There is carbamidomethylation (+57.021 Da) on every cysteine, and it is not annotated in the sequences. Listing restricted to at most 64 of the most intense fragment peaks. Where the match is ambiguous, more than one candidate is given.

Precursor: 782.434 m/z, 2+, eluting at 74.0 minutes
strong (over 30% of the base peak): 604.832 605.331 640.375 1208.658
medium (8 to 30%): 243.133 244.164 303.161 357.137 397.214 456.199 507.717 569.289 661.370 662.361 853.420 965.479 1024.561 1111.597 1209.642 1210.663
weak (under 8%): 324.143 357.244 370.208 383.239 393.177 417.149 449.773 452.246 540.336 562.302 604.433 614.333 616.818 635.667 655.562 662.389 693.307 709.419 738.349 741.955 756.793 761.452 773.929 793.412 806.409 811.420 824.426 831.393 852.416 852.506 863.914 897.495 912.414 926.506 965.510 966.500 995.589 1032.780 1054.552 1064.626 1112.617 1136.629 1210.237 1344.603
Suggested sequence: ELLPSGDVIPWIPK (99%)
PTMs: none
Matched intensity: 40%
Observed mass: 1562.853 Da
Stretches of unproven order: E1-L2, G6-V8, P10-W11, P13-K14
Peaks accounted for: 243.133 [b2]; 244.164 [y2]; 357.137 [int PSGD]; 357.244 [y3]; 569.289 [int PSGDVI]; 604.832 [y11 2+]; 640.375 [y5]; 661.370 [y12 2+]; 709.419 [y13-NH3 2+]; 773.929 [precursor-NH3 2+]; 793.412 [b8-H2O]; 811.420 [b8]; 1024.561 [y9]; 1111.597 [y10]; 1208.658 [y11]

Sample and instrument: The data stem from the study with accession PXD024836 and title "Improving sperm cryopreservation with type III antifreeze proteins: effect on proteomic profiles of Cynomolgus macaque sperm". The sample: organism: Macaca fascicularis; material: sperm. The sample was digested using trypsin. Tandem mass spectra were obtained on timsTOF Pro.